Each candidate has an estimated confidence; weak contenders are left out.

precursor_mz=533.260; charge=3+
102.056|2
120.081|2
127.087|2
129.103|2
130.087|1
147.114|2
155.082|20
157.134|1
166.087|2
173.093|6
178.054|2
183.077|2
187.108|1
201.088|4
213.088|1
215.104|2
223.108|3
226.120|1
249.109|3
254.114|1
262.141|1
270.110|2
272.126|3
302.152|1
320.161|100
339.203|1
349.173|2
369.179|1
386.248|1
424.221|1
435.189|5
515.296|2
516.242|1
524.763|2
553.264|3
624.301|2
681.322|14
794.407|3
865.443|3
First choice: AEDTSEKLEFTAEK
Assignment confidence: possible, 60%
Measured neutral mass: 1596.758 Da
Peak labels: 102.056 (imm. E) | 120.081 (imm. F) | 129.103 (y1-H2O) | 130.087 (y1-NH3) | 147.114 (y1) | 173.093 (a2) | 183.077 (b2-H2O) | 201.088 (b2)
Another precursor seems to contribute: EAALGAGFSDK, 2+, precursor 533.27. Ions: 262.141 (y2) | 272.126 (b3) | 349.173 (y3) | 553.264 (y5) | 624.301 (y6) | 681.322 (y7) | 794.407 (y8) | 865.443 (y9)

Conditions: The study covers Mus musculus and Rattus norvegicus. The proteins underwent trypsin digestion. Spectra were acquired by HCD fragmentation.